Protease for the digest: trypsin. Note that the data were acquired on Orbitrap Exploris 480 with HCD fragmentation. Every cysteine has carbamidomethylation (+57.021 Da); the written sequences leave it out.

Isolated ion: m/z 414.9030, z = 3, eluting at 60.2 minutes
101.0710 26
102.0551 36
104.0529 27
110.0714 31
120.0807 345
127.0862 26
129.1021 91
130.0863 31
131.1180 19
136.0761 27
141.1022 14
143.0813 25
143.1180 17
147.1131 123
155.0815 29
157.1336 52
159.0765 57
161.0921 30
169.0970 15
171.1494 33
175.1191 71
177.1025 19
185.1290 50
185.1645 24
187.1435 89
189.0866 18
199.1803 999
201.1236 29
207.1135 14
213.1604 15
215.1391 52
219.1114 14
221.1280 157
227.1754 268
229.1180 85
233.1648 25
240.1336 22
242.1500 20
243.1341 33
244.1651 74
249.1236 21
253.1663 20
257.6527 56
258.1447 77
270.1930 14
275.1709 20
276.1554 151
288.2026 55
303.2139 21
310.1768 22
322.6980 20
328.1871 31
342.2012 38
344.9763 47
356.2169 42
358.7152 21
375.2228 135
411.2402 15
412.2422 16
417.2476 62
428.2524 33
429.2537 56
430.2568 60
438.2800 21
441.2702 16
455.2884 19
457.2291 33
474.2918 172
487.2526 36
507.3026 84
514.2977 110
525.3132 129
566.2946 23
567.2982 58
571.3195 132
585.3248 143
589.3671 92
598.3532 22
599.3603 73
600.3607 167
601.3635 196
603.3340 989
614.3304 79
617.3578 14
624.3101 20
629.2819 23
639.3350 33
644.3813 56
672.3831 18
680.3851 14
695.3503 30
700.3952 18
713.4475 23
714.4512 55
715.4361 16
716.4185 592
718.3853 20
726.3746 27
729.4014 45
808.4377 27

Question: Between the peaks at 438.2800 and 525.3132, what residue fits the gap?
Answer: Gap of 87.0332 observed, consistent with residue mass 87.0320 for serine (S).

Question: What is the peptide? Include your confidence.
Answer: LRPASFGPEIR, firm, 99%

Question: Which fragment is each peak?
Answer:
102.0551 → imm E
120.0807 → imm F
127.0862 → b2-NH3++
175.1191 → y1
253.1663 → b2-NH3
257.6527 → y4++
270.1930 → b2
288.2026 → y2
417.2476 → y3
438.2800 → b4
487.2526 → y9++
507.3026 → b5-H2O
514.2977 → y4
525.3132 → b5
571.3195 → y5
672.3831 → b6
718.3853 → y6
729.4014 → b7
808.4377 → b8-H2O

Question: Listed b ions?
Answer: b2, b4, b5, b6 and b7.